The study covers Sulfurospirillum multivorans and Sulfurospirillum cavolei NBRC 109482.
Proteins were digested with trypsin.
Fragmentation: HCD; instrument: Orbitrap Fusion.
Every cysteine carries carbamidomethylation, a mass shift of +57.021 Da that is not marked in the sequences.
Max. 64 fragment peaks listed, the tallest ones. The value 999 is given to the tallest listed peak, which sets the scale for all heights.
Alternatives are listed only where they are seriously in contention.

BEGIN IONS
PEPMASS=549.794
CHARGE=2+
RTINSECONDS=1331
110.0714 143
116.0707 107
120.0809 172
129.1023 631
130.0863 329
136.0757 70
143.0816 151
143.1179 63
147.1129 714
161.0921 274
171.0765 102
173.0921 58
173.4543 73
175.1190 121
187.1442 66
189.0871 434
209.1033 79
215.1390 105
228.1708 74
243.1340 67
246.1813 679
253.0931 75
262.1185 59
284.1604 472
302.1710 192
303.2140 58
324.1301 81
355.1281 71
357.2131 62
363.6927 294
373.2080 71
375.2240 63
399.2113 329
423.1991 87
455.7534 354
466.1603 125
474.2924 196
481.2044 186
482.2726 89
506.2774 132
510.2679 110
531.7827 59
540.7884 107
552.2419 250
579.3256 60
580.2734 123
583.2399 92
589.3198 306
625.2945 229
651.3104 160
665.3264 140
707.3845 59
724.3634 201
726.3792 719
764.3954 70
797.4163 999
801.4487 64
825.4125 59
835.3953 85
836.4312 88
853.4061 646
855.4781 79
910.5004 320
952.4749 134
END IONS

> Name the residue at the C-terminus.
Lysine, i.e. K.

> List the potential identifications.
STIAHDVEVK
Assignment confidence: almost certain

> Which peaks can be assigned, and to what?
110.07 immonium H | 129.10 y1-H2O | 130.09 y1-NH3 | 147.11 y1 | 161.09 a2 | 171.08 b2-H2O | 187.14 internal TI-CO | 189.09 b2 | 209.10 internal AH | 215.14 internal TI | 228.17 y2-H2O | 246.18 y2 | 253.09 internal HD | 284.16 b3-H2O | 302.17 b3 | 324.13 internal AHD | 357.21 y3-H2O | 363.69 y6²⁺ | 373.21 b4 | 375.22 y3 | 399.21 y7²⁺ | 423.20 internal AHDV | 455.75 y8²⁺ | 474.29 y4 | 481.20 internal HDVE | 482.27 a5 | 506.28 y9²⁺ | 510.27 b5 | 540.79 prec-H2O²⁺ | 589.32 y5 | 625.29 b6 | 724.36 b7 | 726.38 y6 | 797.42 y7 | 825.41 a8 | 835.40 b8-H2O | 853.41 b8 | 910.50 y8 | 952.47 b9

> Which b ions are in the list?
b2, b3, b4, b5, b6, b7, b8 and b9.

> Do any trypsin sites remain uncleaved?
Missed sites: 0.

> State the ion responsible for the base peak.
What appears at m/z 797.4163 is y7, namely the last 7 residues (AHDVEVK), charge 1+.